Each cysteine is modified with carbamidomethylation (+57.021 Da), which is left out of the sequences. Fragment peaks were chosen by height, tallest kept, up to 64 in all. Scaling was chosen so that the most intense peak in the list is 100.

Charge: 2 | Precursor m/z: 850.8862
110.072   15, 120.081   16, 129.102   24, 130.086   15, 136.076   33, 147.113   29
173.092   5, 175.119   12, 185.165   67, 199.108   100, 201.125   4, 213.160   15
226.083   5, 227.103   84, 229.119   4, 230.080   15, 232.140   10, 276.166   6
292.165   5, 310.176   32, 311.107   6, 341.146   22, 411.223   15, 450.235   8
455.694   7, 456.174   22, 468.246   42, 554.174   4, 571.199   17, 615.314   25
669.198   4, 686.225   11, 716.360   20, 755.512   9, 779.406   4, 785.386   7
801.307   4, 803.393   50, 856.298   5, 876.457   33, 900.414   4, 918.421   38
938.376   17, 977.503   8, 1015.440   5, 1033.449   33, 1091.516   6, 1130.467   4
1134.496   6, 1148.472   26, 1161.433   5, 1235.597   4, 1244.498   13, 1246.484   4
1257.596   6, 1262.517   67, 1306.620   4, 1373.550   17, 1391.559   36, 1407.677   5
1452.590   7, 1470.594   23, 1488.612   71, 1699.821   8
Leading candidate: LVPENDDDSTFGTYK
Estimated confidence: 99%
Formula: C74H109N17O29
Calculated mass: 1699.7577 Da
Explained intensity: 81%
Backbone bonds with an ion: 13 of 14
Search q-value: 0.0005
Protein: 6-phosphogluconolactonase (LOC118279364, A0A2H1WMK7)
Protein positions: 70-84
Neutral mass: 1699.758 Da
Order not fixed by the main ion series: L1-V2
What each peak is:
147.113: y1
310.176: y2
411.223: y3
468.246: y4
615.314: y5
716.360: y6
803.393: y7
918.421: y8
1033.449: y9
1148.472: y10
1262.517: y11
1391.559: y12
1488.612: y13
213.160: b2
129.102: y1-H2O
130.086: y1-NH3
292.165: y2-H2O
450.235: y4-H2O
785.386: y7-H2O
900.414: y8-H2O
1015.440: y9-H2O
1130.467: y10-H2O
1244.498: y11-H2O
1373.550: y12-H2O
1470.594: y13-H2O
185.165: a2
199.108: internal-PE-CO
227.103: internal-PE
341.146: internal-PEN
456.174: internal-PEND
571.199: internal-PENDD
686.225: internal-PENDDD
120.081: Imm-F
136.076: Imm-Y

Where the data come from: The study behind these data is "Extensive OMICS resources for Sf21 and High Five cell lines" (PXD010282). The study's record names Spodoptera frugiperda and Trichoplusia ni. Conditions of this sample: strain: Sf21; material: cells; extract: tryptic peptides, high pH reversed-phase prefractionated; method: MaxQuant Andromeda peak list, HCD FTMS. The proteins were cleaved with trypsin. Peaks come from MaxQuant's processed lists, in which most multiply charged fragments are given as 1+.